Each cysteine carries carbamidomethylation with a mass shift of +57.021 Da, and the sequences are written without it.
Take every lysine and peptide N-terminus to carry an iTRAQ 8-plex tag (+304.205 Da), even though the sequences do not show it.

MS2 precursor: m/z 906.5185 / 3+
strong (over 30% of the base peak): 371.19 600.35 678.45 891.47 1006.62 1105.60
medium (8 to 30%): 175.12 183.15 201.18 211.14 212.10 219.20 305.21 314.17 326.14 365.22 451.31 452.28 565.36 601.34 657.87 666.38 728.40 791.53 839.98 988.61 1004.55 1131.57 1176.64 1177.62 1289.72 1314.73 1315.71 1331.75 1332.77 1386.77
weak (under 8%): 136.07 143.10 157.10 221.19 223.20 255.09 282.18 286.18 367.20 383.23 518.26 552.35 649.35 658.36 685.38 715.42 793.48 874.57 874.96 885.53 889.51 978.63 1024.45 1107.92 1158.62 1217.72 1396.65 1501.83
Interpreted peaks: 136.07 = imm. Y, 175.12 = y1, 183.15 = int. PL-CO, 211.14 = int. PL, 212.10 = int. NP, 282.18 = int. PLA, 305.21 = intact tag, 326.14 = int. NPN, 383.23 = int. PLAT, 452.28 = b1, 565.36 = b2, 600.35 = y6, 678.45 = b3, 685.38 = y13-NH3++, 728.40 = y7, 791.53 = b4, 874.57 = b5-H2O, 891.47 = y8, 978.63 = a6, 988.61 = b6-H2O, 1004.55 = y9, 1006.62 = b6, 1105.60 = y10, 1158.62 = y11-H2O, 1176.64 = y11, 1217.72 = b8, 1289.72 = y12, 1314.73 = b9-NH3, 1331.75 = b9, 1386.77 = y13
Proposed peptides:
* FLLLTNPNNPLATIYQPSAVAR (99%)
Theoretical neutral mass: 2716.5219 Da; Intensity explained: 62%; Bonds covered: 15 of 21; Species: Phaeodactylum tricornutum; Residues the ladder does not order: T5-N6, P7-N8, P17-A21

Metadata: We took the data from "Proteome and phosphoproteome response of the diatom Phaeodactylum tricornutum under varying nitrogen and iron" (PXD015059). The specimen is from Phaeodactylum tricornutum. The sample: material: cells. The peptides result from digestion with trypsin. The data come from LTQ Orbitrap Velos.